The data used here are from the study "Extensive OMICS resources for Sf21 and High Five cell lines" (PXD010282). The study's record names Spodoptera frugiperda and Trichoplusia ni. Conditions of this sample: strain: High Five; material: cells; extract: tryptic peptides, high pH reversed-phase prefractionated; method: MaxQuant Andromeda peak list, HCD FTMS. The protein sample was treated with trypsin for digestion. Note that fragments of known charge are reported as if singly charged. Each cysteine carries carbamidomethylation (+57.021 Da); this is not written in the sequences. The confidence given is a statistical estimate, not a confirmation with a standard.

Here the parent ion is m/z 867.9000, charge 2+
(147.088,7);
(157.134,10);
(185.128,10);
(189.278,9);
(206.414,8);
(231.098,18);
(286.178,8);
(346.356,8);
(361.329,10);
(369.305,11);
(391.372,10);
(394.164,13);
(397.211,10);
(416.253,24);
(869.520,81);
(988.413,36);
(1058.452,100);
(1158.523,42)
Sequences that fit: {"AITEYVADTTDEHNR": "weak, 60%", "something else": "weak, 40%"}
Measured neutral mass: 1733.785 Da
Assigned peaks: 1058.452: y9, 185.128: b2, 286.178: b3, 397.211: b4-18, 157.134: a2, 394.164: internal TEY